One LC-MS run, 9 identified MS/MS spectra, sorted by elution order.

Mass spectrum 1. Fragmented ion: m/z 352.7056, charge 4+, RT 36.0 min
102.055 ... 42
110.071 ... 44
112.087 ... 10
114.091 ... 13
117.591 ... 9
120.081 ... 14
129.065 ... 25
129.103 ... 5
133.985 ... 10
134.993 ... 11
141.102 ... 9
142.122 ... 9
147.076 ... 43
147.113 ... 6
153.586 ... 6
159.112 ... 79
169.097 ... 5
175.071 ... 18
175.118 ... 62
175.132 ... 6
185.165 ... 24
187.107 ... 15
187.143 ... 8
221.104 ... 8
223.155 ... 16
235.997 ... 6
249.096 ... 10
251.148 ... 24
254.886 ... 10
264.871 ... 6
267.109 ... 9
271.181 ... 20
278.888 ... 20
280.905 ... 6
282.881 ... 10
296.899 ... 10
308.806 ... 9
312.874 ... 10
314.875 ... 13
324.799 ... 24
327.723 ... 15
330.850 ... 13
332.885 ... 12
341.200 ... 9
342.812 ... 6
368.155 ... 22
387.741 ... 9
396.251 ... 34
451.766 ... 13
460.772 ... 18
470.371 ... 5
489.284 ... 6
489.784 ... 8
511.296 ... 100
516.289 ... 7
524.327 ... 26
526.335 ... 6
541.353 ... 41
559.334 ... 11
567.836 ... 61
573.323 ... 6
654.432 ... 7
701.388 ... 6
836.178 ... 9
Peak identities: {"y1+ +R": 175.12, "y4+ +PIR": 541.35, "y4++": 271.18, "y5+ +L": 654.43, "y5++": 327.72, "y6++ +H": 396.25, "y7++ +E": 460.77, "y8++ +T": 511.30, "y8+++": 341.20, "y9++ +L": 567.84, "b2+ +SS": 175.07, "y4-NH3+": 524.33, "y6-NH3++": 387.74, "y7-H2O++": 451.77, "a2+": 147.08, "internal-SV-CO": 159.11, "internal-SV-H2O": 169.10, "internal-SV": 187.11, "internal-HL-CO": 223.16, "internal-EH-H2O": 249.10, "internal-HL": 251.15, "internal-EH": 267.11, "internal-TEH": 368.16, "Imm-E": 102.06, "Imm-H": 110.07, "Imm-R-NH3": 112.09}
Suggested sequence: SSVLTEHLPIRR
Probability correct: 99%
Error: -4.3 ppm; Protein match: Vitamin B12-dependent ribonucleotide reductase (nrdJ, A0A0K2GCN6); Position in protein: 1094-1105; Taxon: Nitrospira moscoviensis; Measured neutral mass: 1406.793 Da; Order not shown by the fragments: P9-R11

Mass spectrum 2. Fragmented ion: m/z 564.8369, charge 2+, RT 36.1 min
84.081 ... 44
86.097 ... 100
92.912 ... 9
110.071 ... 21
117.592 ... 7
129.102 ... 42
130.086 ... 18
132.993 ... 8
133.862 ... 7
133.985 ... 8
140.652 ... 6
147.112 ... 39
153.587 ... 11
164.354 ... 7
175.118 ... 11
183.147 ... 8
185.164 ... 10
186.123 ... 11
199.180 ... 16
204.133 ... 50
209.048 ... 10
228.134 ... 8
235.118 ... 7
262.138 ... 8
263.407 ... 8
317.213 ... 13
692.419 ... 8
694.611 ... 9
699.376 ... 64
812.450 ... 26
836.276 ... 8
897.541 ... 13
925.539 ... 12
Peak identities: {"y1+ +K": 147.11, "y2+ +G": 204.13, "y3+ +L": 317.21, "b6+": 699.38, "b7+ +I": 812.45, "b8+ +L": 925.54, "y1-H2O+": 129.10, "y1-NH3+": 130.09, "y2-H2O+": 186.12, "a8+": 897.54, "internal-QV": 228.13, "Imm-K-NH3": 84.08, "Imm-L/I": 86.10}
Suggested sequence: LRQVSDILGK
Probability correct: 90%
Error: -6.2 ppm; Protein match: Lon protease (lon, A0A0K2GGH6); Position in protein: 205-214; Taxon: Nitrospira moscoviensis; Measured neutral mass: 1127.659 Da; Order not shown by the fragments: L1-D6

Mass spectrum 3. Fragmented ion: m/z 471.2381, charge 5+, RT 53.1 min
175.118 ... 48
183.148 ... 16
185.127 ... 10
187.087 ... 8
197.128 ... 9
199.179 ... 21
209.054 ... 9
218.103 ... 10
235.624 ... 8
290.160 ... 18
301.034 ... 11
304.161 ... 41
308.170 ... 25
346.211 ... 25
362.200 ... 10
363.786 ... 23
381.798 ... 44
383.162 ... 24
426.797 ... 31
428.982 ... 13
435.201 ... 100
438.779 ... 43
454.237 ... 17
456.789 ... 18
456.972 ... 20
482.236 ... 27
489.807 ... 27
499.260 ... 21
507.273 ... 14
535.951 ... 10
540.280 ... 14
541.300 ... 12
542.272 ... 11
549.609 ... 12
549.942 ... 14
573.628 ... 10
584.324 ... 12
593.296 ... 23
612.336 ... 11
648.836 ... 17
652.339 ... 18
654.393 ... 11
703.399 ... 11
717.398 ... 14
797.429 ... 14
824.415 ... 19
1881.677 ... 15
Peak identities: {"y1+ +R": 175.12, "y2+ +E": 304.16, "y3+ +M": 435.20, "y3++": 218.10, "b3+ +GLH": 308.17, "b5+ +YA": 542.27, "b8+ +LAA": 797.43, "b15+++": 549.61, "b3-H2O+": 290.16, "b15+++ iso1": 549.94}
Suggested sequence: GLHYALAAMHRPQAEASLMER
Probability correct: 90%
Error: -3.6 ppm; Protein match: Lipoprotein LPP20-like domain-containing protein (NITMOv2_3175, A0A0K2GFE9); Position in protein: 131-151; Taxon: Nitrospira moscoviensis; Measured neutral mass: 2351.154 Da; Order not shown by the fragments: G1-H3, Y4-A5, L6-A8, M9-E15, A16-L18

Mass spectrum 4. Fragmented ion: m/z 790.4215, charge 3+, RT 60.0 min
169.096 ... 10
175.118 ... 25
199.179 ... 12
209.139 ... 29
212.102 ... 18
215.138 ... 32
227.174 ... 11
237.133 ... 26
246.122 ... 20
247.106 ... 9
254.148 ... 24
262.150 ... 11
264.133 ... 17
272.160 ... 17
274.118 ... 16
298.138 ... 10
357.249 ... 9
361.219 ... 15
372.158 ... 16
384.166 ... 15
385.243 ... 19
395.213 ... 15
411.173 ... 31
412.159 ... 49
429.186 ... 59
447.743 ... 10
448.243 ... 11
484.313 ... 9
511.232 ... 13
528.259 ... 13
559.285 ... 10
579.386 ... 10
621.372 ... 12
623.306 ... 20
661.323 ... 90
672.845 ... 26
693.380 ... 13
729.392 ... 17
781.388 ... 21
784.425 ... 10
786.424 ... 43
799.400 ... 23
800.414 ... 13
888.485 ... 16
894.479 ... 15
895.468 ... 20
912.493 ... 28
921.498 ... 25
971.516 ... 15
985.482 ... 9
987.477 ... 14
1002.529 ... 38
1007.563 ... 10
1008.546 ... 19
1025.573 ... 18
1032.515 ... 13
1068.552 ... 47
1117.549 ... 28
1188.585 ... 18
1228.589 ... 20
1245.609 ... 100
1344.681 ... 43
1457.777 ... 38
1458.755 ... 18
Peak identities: {"y1+ +R": 175.12, "y2+ +S": 262.15, "y3+ +V": 361.22, "y6+ +GNE": 661.32, "y7++ +K": 395.21, "y8+ +V": 888.49, "y9+ +N": 1002.53, "y10+ +D": 1117.55, "y10++": 559.29, "y11+ +A": 1188.59, "y12+ +G": 1245.61, "y12++": 623.31, "y13+ +V": 1344.68, "y13++": 672.85, "y14+ +L": 1457.78, "y14++": 729.39, "y18++": 921.50, "y20+++ +HV": 693.38, "b3+ +QYH": 429.19, "b4+ +V": 528.26, "b7+ +GTL": 799.40, "b8+ +I": 912.49, "b9+ +L": 1025.57, "y12-NH3+": 1228.59, "b2-H2O+": 274.12, "b3-H2O+": 411.17, "b3-NH3+": 412.16, "b4-NH3+": 511.23, "b7-H2O+": 781.39, "b8-H2O+": 894.48, "b8-NH3+": 895.47, "b8-H2O++": 447.74, "b8-NH3++": 448.24, "b9-H2O+": 1007.56, "b9-NH3+": 1008.55, "a2+": 264.13, "precursor-H2O+++": 784.43, "internal-LI-CO": 199.18, "internal-HV-CO": 209.14, "internal-TL": 215.14, "internal-LI": 227.17, "internal-HV": 237.13, "internal-GTL-H2O": 254.15, "internal-GTL": 272.16, "internal-GTLI": 385.24}
Suggested sequence: QYHVGTLILVGADNVKGNEVSR
Probability correct: 99%
Error: -3.1 ppm; Protein match: Plastocyanin-like domain-containing protein (NITMOv2_3660, A0A0K2GHG0); Position in protein: 880-901; Taxon: Nitrospira moscoviensis; Measured neutral mass: 2368.243 Da; Order not shown by the fragments: Q1-Y2, G5-L7, G17-E19

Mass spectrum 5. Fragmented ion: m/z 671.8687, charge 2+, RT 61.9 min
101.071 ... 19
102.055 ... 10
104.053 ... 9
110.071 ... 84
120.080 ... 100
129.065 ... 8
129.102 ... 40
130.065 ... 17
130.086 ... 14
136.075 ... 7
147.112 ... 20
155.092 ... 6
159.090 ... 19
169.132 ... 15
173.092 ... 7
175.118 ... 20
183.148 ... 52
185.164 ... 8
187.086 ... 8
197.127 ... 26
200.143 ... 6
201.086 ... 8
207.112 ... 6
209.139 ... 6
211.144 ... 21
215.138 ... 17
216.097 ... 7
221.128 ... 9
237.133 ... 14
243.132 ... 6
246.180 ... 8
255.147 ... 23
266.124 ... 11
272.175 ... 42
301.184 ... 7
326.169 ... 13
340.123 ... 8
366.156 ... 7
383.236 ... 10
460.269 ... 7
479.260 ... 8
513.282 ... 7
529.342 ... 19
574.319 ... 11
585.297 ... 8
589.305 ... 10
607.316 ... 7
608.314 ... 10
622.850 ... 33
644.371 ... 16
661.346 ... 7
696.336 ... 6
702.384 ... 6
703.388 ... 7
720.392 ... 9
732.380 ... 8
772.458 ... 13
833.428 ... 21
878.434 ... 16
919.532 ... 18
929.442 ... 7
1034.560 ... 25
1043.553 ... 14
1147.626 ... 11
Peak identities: {"y1+ +K": 147.11, "y5+": 574.32, "y6+ +S": 661.35, "y7+ +A": 732.38, "y8+ +T": 833.43, "y10+ +PL": 1043.55, "y1-H2O+": 129.10, "y1-NH3+": 130.09, "y10-H2O++": 513.28, "a2+": 272.18, "Imm-Q": 101.07, "Imm-W": 159.09}
Suggested sequence: WIPLTASADLQK
Probability correct: 99%
Error: -4.8 ppm; Protein match: Uncharacterized protein (NITMOv2_4842, A0A0K2GJS9); Position in protein: 5-16; Taxon: Nitrospira moscoviensis; Measured neutral mass: 1341.723 Da; Order not shown by the fragments: W1-I2, P3-L4, A8-Q11
Probable co-eluting peptide: VPIDFKDAGLLR [z=2] - y1+ 175.12, b2+ 197.13, y5+ 529.34, y6+ 644.37, y7+ 772.46, y8+ 919.53, y9+ 1034.56

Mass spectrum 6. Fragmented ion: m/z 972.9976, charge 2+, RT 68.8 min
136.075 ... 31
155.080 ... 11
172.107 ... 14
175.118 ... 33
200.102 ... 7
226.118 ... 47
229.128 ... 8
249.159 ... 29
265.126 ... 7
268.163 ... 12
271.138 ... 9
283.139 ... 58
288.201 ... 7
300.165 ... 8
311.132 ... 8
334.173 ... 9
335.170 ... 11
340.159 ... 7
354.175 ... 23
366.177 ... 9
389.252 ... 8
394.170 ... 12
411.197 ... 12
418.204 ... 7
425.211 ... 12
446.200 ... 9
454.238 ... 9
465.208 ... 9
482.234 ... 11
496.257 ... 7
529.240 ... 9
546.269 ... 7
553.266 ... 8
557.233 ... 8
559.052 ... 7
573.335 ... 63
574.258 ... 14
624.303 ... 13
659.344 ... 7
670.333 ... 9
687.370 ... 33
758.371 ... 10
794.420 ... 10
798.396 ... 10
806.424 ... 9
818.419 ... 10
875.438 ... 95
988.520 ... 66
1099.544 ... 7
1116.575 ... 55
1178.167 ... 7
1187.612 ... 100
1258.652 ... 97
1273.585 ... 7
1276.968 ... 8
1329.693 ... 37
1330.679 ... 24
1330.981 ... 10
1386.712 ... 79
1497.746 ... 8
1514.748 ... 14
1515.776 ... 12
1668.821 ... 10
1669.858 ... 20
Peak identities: {"y1+ +R": 175.12, "y2+ +L": 288.20, "y3+ +T": 389.25, "y5+ +PS": 573.34, "y6+ +N": 687.37, "y7+ +M": 818.42, "y8+ +G": 875.44, "y9+ +L": 988.52, "y10+ +Q": 1116.58, "y11+ +A": 1187.61, "y12+ +A": 1258.65, "y13+ +A": 1329.69, "y14+ +G": 1386.71, "y15+ +Q": 1514.75, "y16++ +P": 806.42, "y17+ +G": 1668.82, "b3+ +IYG": 334.17, "b8+": 758.37, "y10-NH3+": 1099.54, "y15-NH3+": 1497.75, "a2+": 249.16, "internal-GP": 155.08, "internal-AQ-CO": 172.11, "internal-AQ": 200.10, "internal-PQ": 226.12, "internal-AAQ": 271.14, "internal-GPQ": 283.14, "internal-GPQG": 340.16, "internal-PQGA": 354.18, "internal-PQGAA": 425.21, "internal-YGPQ": 446.20, "Imm-Y": 136.08}
Suggested sequence: IYGPQGAAAQLGMNPSTLR
Probability correct: 99%
Error: -4.2 ppm; Protein match: Nif-specific regulatory protein NifA (nifA, A0A0K2GIZ6); Position in protein: 473-491; Taxon: Nitrospira moscoviensis; Measured neutral mass: 1943.981 Da; Order not shown by the fragments: I1-Y2, P15-S16

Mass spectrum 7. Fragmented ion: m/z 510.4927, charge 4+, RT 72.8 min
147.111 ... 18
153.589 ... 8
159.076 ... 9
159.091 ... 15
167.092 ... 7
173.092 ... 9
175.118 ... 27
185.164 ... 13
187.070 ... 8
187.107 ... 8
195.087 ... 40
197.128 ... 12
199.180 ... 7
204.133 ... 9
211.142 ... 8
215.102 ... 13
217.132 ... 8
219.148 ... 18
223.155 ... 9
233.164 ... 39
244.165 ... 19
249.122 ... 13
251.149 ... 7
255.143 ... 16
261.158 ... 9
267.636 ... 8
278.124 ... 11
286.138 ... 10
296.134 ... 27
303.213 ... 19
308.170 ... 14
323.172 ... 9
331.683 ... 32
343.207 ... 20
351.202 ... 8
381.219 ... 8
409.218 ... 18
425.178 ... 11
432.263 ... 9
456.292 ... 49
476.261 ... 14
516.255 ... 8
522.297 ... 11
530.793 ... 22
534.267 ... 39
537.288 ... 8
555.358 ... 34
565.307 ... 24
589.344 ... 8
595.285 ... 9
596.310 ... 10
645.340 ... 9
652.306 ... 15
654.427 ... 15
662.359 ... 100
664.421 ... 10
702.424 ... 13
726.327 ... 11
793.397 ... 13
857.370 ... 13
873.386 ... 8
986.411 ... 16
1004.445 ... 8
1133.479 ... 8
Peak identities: {"y1+ +K": 147.11, "y2+ +R": 303.21, "y4+ +FD": 565.31, "y5+ +P": 662.36, "y5++": 331.68, "y6+ +M": 793.40, "b2+ +LF": 261.16, "y5-NH3++": 323.17, "a2+": 233.16, "internal-SAH-H2O": 278.12, "internal-SAH": 296.13, "internal-HIG": 308.17, "internal-SAHI": 409.22, "internal-ESAH": 425.18, "internal-PFDR": 516.26}
Suggested sequence: LFESAHIGMMEMPFDRK
Probability correct: 90%
Error: -2.8 ppm; Protein match: Branched-chain-amino-acid aminotransferase (ilvE, A0A0K2GA12); Position in protein: 60-76; Taxon: Nitrospira moscoviensis; Measured neutral mass: 2037.942 Da; Order not shown by the fragments: L1-F2, E3-E11, F14-D15

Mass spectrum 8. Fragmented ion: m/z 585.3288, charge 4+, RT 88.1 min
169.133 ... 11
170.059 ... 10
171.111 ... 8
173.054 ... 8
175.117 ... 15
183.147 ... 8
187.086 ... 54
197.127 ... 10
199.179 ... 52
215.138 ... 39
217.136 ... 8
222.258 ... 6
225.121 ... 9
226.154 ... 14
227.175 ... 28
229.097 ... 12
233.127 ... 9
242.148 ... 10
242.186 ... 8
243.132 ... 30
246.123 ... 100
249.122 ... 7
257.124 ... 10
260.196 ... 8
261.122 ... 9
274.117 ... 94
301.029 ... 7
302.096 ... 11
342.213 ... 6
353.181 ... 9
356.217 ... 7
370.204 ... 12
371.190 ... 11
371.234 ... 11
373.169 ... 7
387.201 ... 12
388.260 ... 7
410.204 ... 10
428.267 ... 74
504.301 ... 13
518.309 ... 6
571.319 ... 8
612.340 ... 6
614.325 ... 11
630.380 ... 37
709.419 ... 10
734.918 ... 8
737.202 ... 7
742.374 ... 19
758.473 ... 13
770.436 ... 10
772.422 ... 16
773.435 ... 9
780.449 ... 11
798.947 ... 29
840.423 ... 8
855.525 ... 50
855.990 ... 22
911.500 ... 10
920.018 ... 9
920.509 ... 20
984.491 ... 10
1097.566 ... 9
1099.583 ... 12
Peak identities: {"y2+ +LK": 260.20, "y5+ +LEQ": 630.38, "y6+ +K": 758.47, "y7+ +P": 855.53, "y7++": 428.27, "y13++": 734.92, "y14++ +A": 770.44, "y15++ +G": 798.95, "y17++ +EL": 920.02, "b2+ +SW": 274.12, "b3+ +L": 387.20, "b17++": 911.50, "y2-H2O+": 242.19, "a2+": 246.12, "internal-LG": 171.11, "internal-LL-CO": 199.18, "internal-LE-CO": 215.14, "internal-LE-H2O": 225.12, "internal-PK": 226.15, "internal-LL": 227.18, "internal-QL": 242.15, "internal-LE": 243.13, "internal-GAGA": 257.12, "internal-LEQ-H2O": 353.18, "internal-LLE": 356.22, "internal-LEQ": 371.19, "internal-KED": 373.17, "internal-PKLEQL": 709.42}
Suggested sequence: SWLLELGAGALKEDPKLEQLK
Probability correct: 99%
Error: -3.5 ppm; Protein match: 6-phosphogluconate dehydrogenase (Decarboxylating) (gnd, A0A0K2GAZ1); Position in protein: 216-236; Taxon: Nitrospira moscoviensis; Measured neutral mass: 2337.286 Da; Order not shown by the fragments: S1-W2, E5-L6, G9-D14, E18-Q19, L20-K21

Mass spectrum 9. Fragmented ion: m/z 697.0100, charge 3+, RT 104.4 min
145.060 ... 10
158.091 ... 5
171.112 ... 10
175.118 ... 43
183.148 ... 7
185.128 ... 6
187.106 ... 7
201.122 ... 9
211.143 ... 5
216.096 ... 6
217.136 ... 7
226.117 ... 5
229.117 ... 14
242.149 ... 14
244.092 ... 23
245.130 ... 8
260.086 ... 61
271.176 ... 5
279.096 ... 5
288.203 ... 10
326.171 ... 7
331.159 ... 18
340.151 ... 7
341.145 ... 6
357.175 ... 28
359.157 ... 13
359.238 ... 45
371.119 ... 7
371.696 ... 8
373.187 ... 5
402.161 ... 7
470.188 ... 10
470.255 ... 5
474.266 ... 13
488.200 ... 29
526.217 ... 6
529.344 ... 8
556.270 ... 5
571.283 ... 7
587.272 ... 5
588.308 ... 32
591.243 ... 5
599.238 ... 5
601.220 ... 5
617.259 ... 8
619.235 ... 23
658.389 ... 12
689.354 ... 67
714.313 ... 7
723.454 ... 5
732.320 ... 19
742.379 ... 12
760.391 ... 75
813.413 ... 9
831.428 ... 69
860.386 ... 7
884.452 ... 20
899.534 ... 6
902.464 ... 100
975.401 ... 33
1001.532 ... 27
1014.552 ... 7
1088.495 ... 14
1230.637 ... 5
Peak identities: {"y1+ +R": 175.12, "y2+ +L": 288.20, "y3+ +A": 359.24, "y4+ +D": 474.27, "y5+ +N": 588.31, "y6+ +T": 689.35, "y7+ +A": 760.39, "y8+ +A": 831.43, "y9+ +A": 902.46, "y10+ +V": 1001.53, "b2+ +SG": 145.06, "b3+ +D": 260.09, "b4+ +V": 359.16, "b5+ +E": 488.20, "b6+ +M": 619.24, "b7+ +L": 732.32, "b8+ +Q": 860.39, "b9+ +D": 975.40, "b10+ +L": 1088.50, "y1-NH3+": 158.09, "y2-NH3+": 271.18, "y5-NH3+": 571.28, "y7-H2O+": 742.38, "y7-H2O++": 371.70, "y8-H2O+": 813.41, "y9-H2O+": 884.45, "b4-H2O+": 341.15, "b5-H2O+": 470.19, "b6-H2O+": 601.22, "b7-H2O+": 714.31, "a4+": 331.16, "a6+": 591.24, "internal-VA": 171.11, "internal-AL": 185.13, "internal-VE-CO": 201.12, "internal-TN": 216.10, "internal-ML-CO": 217.14, "internal-VE": 229.12, "internal-LQ": 242.15, "internal-QD": 244.09, "internal-ML": 245.13, "internal-LQD": 357.18, "internal-MLQ": 373.19, "internal-ATND": 402.16, "internal-LQDL": 470.26}
Suggested sequence: SGDVEMLQDLVAAATNDALR
Probability correct: 99%
Error: -3.6 ppm; Protein match: Nucleoid-associated protein NITMOv2_0205 (ybaB, A0A0K2G6T8); Position in protein: 65-84; Taxon: Nitrospira moscoviensis; Measured neutral mass: 2088.008 Da; Order not shown by the fragments: S1-G2

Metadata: Species of origin: Nitrospira moscoviensis. Sample conditions: run type: fraction series; strain: M-1; genome: NZ_CP011801.1; material: cells; medium: NOB mineral salts medium with nitrite; setting: membrane bioreactor, steady state; extract: soluble protein fraction, high pH reversed-phase fractionated; fraction: high pH fraction 6. Enzymatic digestion was performed using trypsin. Analysis was carried out on Q Exactive.